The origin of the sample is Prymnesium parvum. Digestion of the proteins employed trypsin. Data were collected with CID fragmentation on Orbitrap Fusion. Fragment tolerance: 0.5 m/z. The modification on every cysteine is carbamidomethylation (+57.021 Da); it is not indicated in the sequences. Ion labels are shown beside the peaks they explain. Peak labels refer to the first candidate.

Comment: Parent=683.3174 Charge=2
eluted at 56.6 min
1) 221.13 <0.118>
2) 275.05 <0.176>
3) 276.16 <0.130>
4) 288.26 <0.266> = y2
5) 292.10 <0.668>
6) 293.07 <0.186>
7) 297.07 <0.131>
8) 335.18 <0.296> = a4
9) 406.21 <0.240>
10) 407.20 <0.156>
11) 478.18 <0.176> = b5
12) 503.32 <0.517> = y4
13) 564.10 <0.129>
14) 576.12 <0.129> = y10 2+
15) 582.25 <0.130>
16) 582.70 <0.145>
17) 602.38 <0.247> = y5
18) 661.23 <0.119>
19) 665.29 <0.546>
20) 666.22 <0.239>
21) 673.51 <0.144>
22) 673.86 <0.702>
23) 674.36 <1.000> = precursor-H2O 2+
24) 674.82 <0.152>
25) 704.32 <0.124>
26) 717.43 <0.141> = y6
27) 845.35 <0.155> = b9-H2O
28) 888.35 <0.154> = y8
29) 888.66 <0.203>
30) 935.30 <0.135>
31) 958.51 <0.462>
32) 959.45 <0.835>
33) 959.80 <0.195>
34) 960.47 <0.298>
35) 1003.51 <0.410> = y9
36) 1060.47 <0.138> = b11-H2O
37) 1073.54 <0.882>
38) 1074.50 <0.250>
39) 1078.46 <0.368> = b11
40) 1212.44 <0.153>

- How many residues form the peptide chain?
  The peptide has 13 residues.

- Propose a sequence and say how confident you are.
  TGGFDGNDVSQIR (confidence 99%)

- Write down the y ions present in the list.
  y2, y4, y5, y6, y8, y9 and y10.

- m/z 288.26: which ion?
  Ion: y2. m/z: 288.26. Corresponds to the last 2 residues (IR), charge 1+.